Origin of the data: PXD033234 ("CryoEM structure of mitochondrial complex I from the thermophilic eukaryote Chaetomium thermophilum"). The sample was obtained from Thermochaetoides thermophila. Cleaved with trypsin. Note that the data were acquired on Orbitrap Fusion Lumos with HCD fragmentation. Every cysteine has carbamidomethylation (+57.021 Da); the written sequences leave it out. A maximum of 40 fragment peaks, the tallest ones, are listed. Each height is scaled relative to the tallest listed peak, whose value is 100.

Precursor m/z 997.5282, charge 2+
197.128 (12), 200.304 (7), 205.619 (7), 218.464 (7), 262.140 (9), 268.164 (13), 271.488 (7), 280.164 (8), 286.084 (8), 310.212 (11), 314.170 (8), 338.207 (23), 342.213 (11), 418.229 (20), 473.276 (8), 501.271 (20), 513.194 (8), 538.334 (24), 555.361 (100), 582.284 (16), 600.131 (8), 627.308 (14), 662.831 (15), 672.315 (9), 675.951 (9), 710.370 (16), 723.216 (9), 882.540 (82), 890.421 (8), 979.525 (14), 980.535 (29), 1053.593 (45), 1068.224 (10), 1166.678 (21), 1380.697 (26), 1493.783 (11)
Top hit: (-17.03)-QLLYIGDTKYGELVGVDK
Reliability: 0.90
Could also be: none close
Calculated mass: 1993.0408 Da
Precursor error: +0.5 ppm
Matched intensity: 21%
Backbone bonds with an ion: 5 of 17
Residues the ladder does not order: Q1-L3, G6-V14, G15-V16, D17-K18
Identified fragments:
a2 197.128
y2 262.140
a3 310.212
b3 338.207
y4 418.229
a4 473.276
b4 501.271
y13 1380.697
y14 1493.783